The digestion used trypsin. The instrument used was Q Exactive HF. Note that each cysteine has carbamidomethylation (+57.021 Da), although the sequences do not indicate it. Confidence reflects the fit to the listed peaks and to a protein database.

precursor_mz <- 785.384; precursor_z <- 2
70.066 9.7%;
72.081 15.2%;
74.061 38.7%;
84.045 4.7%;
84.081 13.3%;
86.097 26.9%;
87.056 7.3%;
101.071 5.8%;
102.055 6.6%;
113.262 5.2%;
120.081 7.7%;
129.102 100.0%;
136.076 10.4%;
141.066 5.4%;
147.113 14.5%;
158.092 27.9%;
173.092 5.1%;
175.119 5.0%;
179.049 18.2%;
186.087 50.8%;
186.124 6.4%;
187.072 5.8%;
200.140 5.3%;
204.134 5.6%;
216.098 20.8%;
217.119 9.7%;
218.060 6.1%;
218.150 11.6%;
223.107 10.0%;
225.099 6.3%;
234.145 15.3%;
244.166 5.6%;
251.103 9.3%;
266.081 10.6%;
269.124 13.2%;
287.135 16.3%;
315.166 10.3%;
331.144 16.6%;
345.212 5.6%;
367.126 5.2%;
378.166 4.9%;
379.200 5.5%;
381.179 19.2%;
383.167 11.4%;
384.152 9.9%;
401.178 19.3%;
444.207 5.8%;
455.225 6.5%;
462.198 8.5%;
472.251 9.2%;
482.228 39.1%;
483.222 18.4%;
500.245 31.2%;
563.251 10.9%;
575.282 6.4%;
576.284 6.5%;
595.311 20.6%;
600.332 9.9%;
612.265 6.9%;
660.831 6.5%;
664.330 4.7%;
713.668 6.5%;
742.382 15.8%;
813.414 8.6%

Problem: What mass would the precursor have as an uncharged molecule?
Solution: 1568.753 Da, from (m/z − 1.00728) × 2.

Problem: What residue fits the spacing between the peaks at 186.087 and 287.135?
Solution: A residue mass of 101.048, that of threonine (T), matches the observed gap of 101.048.

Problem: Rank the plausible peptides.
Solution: NATNVEQAFLTM(ox)SK (high, 99%)

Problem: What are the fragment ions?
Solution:
72.081,Imm-V
74.061,Imm-T
84.045,Imm-E-H2O
84.081,Imm-K-NH3
86.097,Imm-L/I
87.056,a1
101.071,Imm-Q
102.055,Imm-E
120.081,Imm-F
129.102,y1-H2O
147.113,y1
158.092,a2
173.092,int. AT
186.087,b2
216.098,int. TN
217.119,y2-NH3
234.145,y2
269.124,b3-H2O
287.135,b3
315.166,int. TNV
381.179,y3
383.167,b4-H2O
384.152,b4-NH3
401.178,b4
444.207,int. TNVE
472.251,a5
482.228,y4
483.222,b5-NH3
500.245,b5
595.311,y5
612.265,b6-NH3
742.382,y6
813.414,y7